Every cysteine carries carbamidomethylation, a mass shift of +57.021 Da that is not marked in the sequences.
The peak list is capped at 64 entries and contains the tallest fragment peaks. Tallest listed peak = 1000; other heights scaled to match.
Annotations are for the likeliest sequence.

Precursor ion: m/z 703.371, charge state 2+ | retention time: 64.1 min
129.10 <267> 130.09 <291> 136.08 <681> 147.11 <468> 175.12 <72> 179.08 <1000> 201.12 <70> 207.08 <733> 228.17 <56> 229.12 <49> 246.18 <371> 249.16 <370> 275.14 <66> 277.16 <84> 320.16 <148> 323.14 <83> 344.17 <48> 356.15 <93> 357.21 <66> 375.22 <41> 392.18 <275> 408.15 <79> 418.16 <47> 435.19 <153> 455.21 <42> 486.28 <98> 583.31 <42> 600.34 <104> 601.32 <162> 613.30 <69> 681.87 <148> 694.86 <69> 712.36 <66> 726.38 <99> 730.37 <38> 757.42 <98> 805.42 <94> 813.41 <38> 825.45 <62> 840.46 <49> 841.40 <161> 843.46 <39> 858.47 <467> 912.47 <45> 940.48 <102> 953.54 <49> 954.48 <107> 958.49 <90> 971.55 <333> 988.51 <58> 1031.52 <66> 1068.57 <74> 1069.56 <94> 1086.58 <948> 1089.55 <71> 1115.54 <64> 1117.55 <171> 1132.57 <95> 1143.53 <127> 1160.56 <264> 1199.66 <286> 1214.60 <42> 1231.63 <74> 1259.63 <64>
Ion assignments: 129.10 (y1-H2O), 130.09 (y1-NH3), 136.08 (immonium Y), 147.11 (y1), 179.08 (a1), 201.12 (internal ID-CO), 207.08 (b1), 228.17 (y2-H2O), 229.12 (internal ID), 246.18 (y2), 320.16 (b2), 356.15 (internal PEE), 357.21 (y3-H2O), 375.22 (y3), 435.19 (b3), 455.21 (internal PEEV), 486.28 (y8++), 583.31 (y5-H2O), 600.34 (y10++), 601.32 (y5), 694.86 (precursor-NH3++), 757.42 (y6), 805.42 (b6), 840.46 (y7-H2O), 858.47 (y7), 953.54 (y8-H2O), 971.55 (y8), 1031.52 (b8), 1068.57 (y9-H2O), 1069.56 (y9-NH3), 1086.58 (y9), 1132.57 (a9), 1143.53 (b9-NH3), 1160.56 (b9), 1199.66 (y10), 1231.63 (a10), 1259.63 (b10)
Assignment: [Carbamyl]-YIDITRPEEVK, 99%
Mods: carbamylation on the N-terminus
Elemental formula: C62H100N16O21
Calculated monoisotopic mass: 1404.7249 Da
Intensity explained: 76%
From protein: Reticulon-1 (RTN1, Q16799)
Position in protein: 196-206
Taxon: Homo sapiens
Neutral mass: 1404.727 Da

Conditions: Organism of origin: Homo sapiens. Recorded for this sample: clinical group: histologically normal; time: fetal; material: brain; extract: basic reversed-phase peptide fractionation; method: basic reversed-phase fractionation, LTQ Orbitrap Elite; fraction: 14. Proteins were digested with trypsin. Fragmentation was done with HCD.